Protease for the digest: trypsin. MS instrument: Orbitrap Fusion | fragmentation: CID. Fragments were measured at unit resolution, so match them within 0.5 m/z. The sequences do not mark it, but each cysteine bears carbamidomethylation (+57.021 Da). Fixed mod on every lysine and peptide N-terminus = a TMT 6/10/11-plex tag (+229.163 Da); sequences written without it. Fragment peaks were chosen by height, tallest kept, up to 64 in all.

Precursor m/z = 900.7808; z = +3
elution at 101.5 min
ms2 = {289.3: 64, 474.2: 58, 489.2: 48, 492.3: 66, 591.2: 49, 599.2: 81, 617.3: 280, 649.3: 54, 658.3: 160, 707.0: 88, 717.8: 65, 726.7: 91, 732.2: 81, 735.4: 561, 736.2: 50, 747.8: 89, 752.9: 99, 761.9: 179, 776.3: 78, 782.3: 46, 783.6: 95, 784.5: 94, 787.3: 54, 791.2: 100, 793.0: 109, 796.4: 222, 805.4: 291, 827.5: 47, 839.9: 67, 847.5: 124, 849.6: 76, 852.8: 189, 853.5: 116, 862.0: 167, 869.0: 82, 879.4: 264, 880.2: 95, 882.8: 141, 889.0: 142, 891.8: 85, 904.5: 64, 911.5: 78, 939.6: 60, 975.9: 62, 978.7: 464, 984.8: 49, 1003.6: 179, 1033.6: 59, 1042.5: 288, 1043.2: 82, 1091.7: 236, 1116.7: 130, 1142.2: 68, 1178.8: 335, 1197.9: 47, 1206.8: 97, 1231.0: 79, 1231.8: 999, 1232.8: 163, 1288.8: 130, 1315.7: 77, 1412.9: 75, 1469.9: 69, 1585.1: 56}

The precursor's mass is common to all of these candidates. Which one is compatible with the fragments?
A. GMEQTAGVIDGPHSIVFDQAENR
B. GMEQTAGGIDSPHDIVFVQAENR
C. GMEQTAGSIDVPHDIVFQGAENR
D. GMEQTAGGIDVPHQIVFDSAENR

A, sequence GMEQTAGVIDGPHSIVFDQAENR.

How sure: secure
Labelled peaks: 1231.8 b10; 735.4 y13 2+; 978.7 y8; 1178.8 y10; 805.4 b14 2+; 1042.5 b18 2+; 617.3 y5; 879.4 y7; 1091.7 y9; 796.4 b14-H2O 2+; 761.9 b13 2+ or y21 3+; 1003.6 b8; 862.0 b15 2+; 1232.8 b10 iso1; 658.3 y11 2+ or b4-NH3; 1116.7 b9; 1288.8 b11; 847.5 b6; 793.0 y14 2+; 1206.8 b21 2+; 880.2 y7 iso1; 726.7 y13-H2O 2+; 707.0 y12 2+; 732.2 y6; 911.5 b16 2+; 1315.7 y11; 849.6 y15 2+; 1412.9 y12; 1469.9 y13; 289.3 y2; 904.5 b7; 1033.6 b18-H2O 2+; 1585.1 y14; 489.2 y4; 1197.9 b21-H2O 2+